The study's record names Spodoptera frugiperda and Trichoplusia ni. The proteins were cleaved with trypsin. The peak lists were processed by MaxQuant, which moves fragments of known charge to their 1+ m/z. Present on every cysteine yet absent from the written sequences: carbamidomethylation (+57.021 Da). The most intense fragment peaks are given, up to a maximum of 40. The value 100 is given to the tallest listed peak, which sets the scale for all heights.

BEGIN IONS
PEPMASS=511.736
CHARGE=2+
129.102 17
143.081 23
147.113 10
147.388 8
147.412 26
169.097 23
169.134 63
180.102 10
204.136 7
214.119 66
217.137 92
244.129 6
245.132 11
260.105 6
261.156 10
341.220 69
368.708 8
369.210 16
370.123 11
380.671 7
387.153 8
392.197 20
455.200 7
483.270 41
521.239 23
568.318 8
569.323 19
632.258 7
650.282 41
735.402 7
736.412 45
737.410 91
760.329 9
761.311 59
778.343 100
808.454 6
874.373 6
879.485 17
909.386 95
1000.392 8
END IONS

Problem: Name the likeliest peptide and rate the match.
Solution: IMQEEMNK [0.99]

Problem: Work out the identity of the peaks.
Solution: {"129.102": "y1-H2O", "147.113": "y1", "217.137": "a2", "244.129": "y2-NH3", "245.132": "b2", "260.105": "internal MQ", "261.156": "y2", "380.671": "y6-H2O(2+)", "387.153": "internal QEE", "392.197": "y3", "455.200": "y7(2+)", "521.239": "y4", "650.282": "y5", "760.329": "y6-H2O", "761.311": "y6-NH3", "778.343": "y6", "909.386": "y7"}

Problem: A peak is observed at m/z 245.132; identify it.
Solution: m/z 245.132 is b2: the first 2 residues (IM), charge 1+.